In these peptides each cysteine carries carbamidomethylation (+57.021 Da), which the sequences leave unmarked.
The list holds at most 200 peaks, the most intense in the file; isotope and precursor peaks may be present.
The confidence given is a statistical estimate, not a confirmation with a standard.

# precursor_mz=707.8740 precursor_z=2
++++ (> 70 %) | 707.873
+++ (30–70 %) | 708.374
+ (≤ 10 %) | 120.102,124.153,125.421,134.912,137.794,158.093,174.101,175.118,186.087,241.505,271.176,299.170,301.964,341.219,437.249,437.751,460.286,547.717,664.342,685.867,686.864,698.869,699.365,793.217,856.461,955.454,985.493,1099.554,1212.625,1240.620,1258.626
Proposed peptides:
1) ANINEQREATLR	90%
PTMs: none | Intensity explained: 91% | Cleavages seen: 5 of 11 | Observed mass: 1413.733 Da
Labelled peaks: 175.118 y1; 460.286 y4; 437.249 y7++; 186.087 b2; 299.170 b3; 955.454 b8; 1240.620 b11; 856.461 y7-NH3; 1099.554 y9-NH3; 1212.625 y10-NH3; 158.093 a2; 271.176 a3; 698.869 parent-H2O++; 707.873 parent++; 437.751 y7++ isotope; 708.374 parent++ isotope

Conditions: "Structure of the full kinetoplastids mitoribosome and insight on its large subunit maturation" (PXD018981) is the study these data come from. Organisms in this study: Leishmania tarentolae and Trypanosoma cruzi cruzi. Cryo-EM study of mitoribosomes purified from the kinetoplastid parasites Leishmania tarentolae and Trypanosoma cruzi. Proteomics of the purified mitoribosome samples identifies their protein composition. The two species are analysed separately, without a treatment comparison. Cleaved with trypsin. Recorded on Q Exactive.